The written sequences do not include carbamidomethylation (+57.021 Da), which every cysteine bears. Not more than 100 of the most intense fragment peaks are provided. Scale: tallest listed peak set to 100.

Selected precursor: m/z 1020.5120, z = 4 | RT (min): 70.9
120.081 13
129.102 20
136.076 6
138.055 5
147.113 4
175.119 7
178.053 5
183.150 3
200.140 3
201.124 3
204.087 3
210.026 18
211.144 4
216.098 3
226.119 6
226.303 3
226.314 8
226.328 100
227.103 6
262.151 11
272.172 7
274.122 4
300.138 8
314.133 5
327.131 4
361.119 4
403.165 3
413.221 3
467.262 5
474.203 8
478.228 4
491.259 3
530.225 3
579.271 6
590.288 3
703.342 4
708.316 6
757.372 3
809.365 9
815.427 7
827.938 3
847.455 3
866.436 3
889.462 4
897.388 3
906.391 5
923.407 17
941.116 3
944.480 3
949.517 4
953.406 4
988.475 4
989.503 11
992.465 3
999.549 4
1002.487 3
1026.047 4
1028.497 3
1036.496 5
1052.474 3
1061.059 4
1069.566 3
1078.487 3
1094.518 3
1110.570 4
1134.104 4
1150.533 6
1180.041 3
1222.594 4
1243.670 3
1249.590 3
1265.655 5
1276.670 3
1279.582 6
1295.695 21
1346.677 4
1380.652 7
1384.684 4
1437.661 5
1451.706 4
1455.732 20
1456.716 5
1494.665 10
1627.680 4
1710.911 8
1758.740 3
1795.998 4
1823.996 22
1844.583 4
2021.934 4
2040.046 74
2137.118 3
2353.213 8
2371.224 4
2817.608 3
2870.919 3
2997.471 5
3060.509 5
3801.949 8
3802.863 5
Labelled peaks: 120.081 [F immonium], 175.119 [y1], 211.144 [b2-NH3], 216.098 [int(TGG)], 262.151 [y2], 314.133 [int(PES)], 478.228 [y4], 579.271 [y5], 708.316 [y6], 809.365 [y7], 847.455 [b17-NH3 2+], 923.407 [y8], 1036.496 [y9], 1150.533 [y10], 1279.582 [y11], 1494.665 [y14], 1710.911 [b17], 1795.998 [a18], 1823.996 [b18], 2137.118 [b21], 2353.213 [b23-H2O], 2371.224 [b23]
Top candidate: KVEAVSSSVRPGNLQTGLPESFSLTGGTENLNTETTDSR - high, 90%
Mods: none
Formula: C170H280N50O66
Share of listed intensity explained: 23%
Cleavages seen: 15 of 38
Protein: Deubiquitinating protein VCPIP1 (Vcpip1, Q8CF97)
Protein's organism: Rattus norvegicus
Precursor neutral mass: 4078.019 Da

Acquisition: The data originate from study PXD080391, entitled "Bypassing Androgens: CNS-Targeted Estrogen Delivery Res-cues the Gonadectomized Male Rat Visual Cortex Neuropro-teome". The sample analysed here came from Rattus norvegicus. Conditions of this sample: strain: Brown Norway; material: visual cortex. Cleavage enzyme: trypsin. Analysis was carried out on Orbitrap Exploris 480.